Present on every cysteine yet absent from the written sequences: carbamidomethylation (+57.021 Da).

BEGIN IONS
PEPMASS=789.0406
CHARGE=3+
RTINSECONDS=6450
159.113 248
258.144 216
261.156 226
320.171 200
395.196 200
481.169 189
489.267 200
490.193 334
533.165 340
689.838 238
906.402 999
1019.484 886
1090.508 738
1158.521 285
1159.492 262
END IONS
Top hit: GGNGKPNYDSVSVALCEQDLNK
Conf.: possible
Precursor neutral mass: 2364.100 Da
Fragment ions: 261.16 = y2 +NK, 489.27 = y4 +DL, 906.40 = y7 +CEQ, 1019.48 = y8 +L, 1158.52 = b12-H2O, 1159.49 = b12-NH3, 258.14 = internal SVA, 490.19 = internal PNYD, 533.17 = internal CEQD

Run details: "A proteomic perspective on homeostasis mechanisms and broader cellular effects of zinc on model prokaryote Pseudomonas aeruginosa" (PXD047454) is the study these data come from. The sample was taken from Pseudomonas aeruginosa PAO1. Experimental condition: material: cells; medium: M9 minimal medium; time: 16 h (mid-log phase). Protein digestion was performed with trypsin. Run on Q Exactive.